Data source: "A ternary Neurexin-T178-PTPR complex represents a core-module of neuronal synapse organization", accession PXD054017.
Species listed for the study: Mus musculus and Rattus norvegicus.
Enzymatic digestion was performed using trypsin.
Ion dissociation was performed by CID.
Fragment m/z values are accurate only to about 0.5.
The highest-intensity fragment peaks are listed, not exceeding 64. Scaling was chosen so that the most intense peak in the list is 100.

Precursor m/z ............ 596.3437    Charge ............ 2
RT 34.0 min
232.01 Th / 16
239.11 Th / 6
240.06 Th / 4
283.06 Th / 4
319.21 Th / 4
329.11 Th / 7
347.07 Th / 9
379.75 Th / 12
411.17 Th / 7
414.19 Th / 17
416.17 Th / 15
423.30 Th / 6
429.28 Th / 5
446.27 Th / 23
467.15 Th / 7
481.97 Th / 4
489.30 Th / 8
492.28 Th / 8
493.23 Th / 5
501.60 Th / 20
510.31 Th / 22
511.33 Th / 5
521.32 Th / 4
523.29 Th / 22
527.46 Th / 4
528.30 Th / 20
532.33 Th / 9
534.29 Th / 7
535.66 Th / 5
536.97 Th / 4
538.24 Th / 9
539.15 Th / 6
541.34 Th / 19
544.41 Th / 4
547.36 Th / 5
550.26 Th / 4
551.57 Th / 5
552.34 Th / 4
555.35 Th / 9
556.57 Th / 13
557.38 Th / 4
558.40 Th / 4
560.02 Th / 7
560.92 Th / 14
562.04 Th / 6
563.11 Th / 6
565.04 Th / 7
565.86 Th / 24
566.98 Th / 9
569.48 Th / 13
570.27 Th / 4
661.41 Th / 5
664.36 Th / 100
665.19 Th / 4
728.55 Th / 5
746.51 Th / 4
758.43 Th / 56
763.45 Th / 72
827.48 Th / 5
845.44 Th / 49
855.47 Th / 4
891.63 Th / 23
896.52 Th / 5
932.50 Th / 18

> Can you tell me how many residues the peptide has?
Peptide length = 11 residues.

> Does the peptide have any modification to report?
No, none.

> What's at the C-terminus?
R, that is, arginine.

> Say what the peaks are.
b3-H2O (283.06), b4-H2O (411.17), y4 (446.27), b5-H2O or y9^2+ (510.31), b5 (528.30), y10^2+ (560.92), y6 (664.36), y6 isotope (665.19), y7 (763.45), y8 (891.63)

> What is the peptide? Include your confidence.
ATQKVAFSALR (prob. 99%)

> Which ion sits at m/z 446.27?
m/z 446.27 represents y4, namely the last 4 residues (SALR), charge 1+.

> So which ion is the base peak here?
Peak m/z 664.36 -> y6: the last 6 residues (AFSALR), charge 1+.